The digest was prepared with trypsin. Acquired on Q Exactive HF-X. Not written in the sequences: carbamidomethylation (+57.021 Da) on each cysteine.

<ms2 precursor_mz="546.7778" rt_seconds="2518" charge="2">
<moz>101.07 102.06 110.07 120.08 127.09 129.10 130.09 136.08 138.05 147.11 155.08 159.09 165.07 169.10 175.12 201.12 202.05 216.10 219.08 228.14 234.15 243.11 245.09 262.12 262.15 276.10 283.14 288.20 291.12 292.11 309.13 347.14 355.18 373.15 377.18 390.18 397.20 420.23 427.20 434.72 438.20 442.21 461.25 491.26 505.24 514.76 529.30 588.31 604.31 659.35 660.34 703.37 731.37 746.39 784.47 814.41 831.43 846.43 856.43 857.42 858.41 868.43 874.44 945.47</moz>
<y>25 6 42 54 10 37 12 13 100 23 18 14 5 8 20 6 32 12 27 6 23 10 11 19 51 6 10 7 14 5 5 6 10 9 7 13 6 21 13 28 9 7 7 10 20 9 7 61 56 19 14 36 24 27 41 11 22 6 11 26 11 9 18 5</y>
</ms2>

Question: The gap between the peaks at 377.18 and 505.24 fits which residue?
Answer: The observed gap, 128.06, agrees with the residue mass of glutamine (Q), 128.06.

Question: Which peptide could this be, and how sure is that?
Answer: FNQVVQDSR
Confidence: secure
Lower-ranked matches: -

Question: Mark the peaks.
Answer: 588.31 [b5]; 604.31 [y5]; 120.08 [F immonium]; 262.15 [y2]; 703.37 [y6]; 101.07 [Q immonium]; 831.43 [y7]; 505.24 [y4]; 175.12 [y1]; 262.12 [b2]; 390.18 [b3]; 814.41 [y7-NH3]; 245.09 [b2-NH3]; 373.15 [b3-NH3]; 377.18 [y3]; 945.47 [y8]

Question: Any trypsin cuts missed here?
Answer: Zero.

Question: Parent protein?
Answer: Laminin subunit gamma-1 (DPMN_151624, A0A9D4J6N7, Dreissena polymorpha), residues 1401 to 1409 (shared; other genes: 1).